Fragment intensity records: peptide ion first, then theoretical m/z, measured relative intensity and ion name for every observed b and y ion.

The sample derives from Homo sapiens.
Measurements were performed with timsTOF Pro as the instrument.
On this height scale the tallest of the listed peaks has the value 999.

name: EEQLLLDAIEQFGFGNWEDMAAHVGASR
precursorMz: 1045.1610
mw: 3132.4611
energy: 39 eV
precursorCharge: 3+
Mz: [1025.551,1204.540,387.151,1111.508,726.403,613.319,824.370,1261.082,852.881,912.467,1154.594,1317.624,259.092,1282.652,899.452,500.235]
abundance: [999,605,599,565,508,434,434,405,382,348,337,308,263,223,137,51]
assignment: ["b9","y22 2+","b3","y20 2+","b6","b5","y15 2+","y23 2+","y16 2+","b8","b10","y24 2+","b2","b11","y9","b4"]

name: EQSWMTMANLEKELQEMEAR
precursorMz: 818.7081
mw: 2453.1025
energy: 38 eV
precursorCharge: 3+
Mz: [962.452,531.220,896.932,631.806,1055.492,745.369,567.285,688.348,1099.008,846.408,506.239,345.140,780.888,662.260,1079.428,1192.513,1133.562,635.282,1005.467,1262.604,846.392,1375.689,763.340,876.424,1040.463]
abundance: [999,834,723,718,646,640,591,579,541,458,453,430,430,381,348,326,298,260,237,166,155,116,99,50,50]
assignment: ["y16 2+","b4","y15 2+","y10 2+","y17 2+","y12 2+","y9 2+","y11 2+","y18 2+","y14 2+","y4","b3","y13 2+","b5","b9","b10","y9","y5","y8","y10","b14 2+","y11","y6","y7","b17 2+"]

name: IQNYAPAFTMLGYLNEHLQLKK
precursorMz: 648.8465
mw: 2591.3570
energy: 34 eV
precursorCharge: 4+
Mz: [793.940,844.464,505.293,1009.579,671.878,519.256,561.835,728.420,356.193,758.383,1006.499,766.493,590.293,629.434]
abundance: [999,893,805,606,587,518,506,412,387,343,275,212,187,150]
assignment: ["y13 2+","y14 2+","y8 2+","y8","y11 2+","b4","y9 2+","y12 2+","b3","b7","b9","y6","b5","y5"]

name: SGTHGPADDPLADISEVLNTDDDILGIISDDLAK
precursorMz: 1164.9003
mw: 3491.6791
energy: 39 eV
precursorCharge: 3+
Mz: [1073.542,617.770,1044.594,838.333,1281.596,1053.485,761.404,931.509]
abundance: [999,816,760,541,504,467,394,293]
assignment: ["y20 2+","b13 2+","y10","b9","b25 2+","b21 2+","y7","y9"]

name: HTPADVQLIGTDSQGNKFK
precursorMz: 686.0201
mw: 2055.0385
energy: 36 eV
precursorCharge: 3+
Mz: [862.442,462.233,1248.622,923.458,621.299,1024.506,522.231,808.431,749.358,909.473,1081.527,541.267,1194.611,593.341]
abundance: [999,897,846,714,693,683,673,601,510,428,398,347,265,214]
assignment: ["b8","y8 2+","b12","y8","b6","y9","b5","y7","b7","y17 2+","y10","y10 2+","y11","y5"]

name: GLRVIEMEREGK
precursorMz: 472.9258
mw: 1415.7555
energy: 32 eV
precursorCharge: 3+
Mz: [542.800,327.214,539.366,426.282,489.278,618.321,749.361,878.404,668.409]
abundance: [999,655,598,467,410,352,352,270,147]
assignment: ["b9 2+","b3","b5","b4","y4","y5","y6","y7","b6"]

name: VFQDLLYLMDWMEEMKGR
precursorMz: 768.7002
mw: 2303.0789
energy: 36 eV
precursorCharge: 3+
Mz: [851.393,713.320,794.852,880.402,247.144,1238.613,591.258,656.778,1066.481,965.449,1029.478,749.361,716.398,907.936,375.203,490.230,620.318,1312.548,879.461,603.314,491.276,1181.508]
abundance: [999,852,730,684,659,516,504,441,369,353,348,327,294,277,269,264,260,248,222,185,118,97]
assignment: ["y13 2+","y11 2+","y12 2+","y7","b2","b10","y9 2+","y10 2+","y8","y15 2+","y16 2+","y6","b6","y14 2+","b3","b4","y5","y10","b7","b5","y4","y9"]

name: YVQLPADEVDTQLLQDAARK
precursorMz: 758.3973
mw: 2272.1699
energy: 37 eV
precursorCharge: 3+
Mz: [885.455,629.841,391.198,941.997,374.251,801.458,560.315,445.288,743.897,836.929,504.282,914.542,1143.648,572.328,1006.026,688.374,1357.743]
abundance: [999,993,987,711,576,570,523,505,500,470,353,294,276,253,135,123,53]
assignment: ["y16 2+","y11 2+","b3","y17 2+","y3","y7","y5","y4","y13 2+","y15 2+","b4","y8","y10","y10 2+","y18 2+","y6","y12"]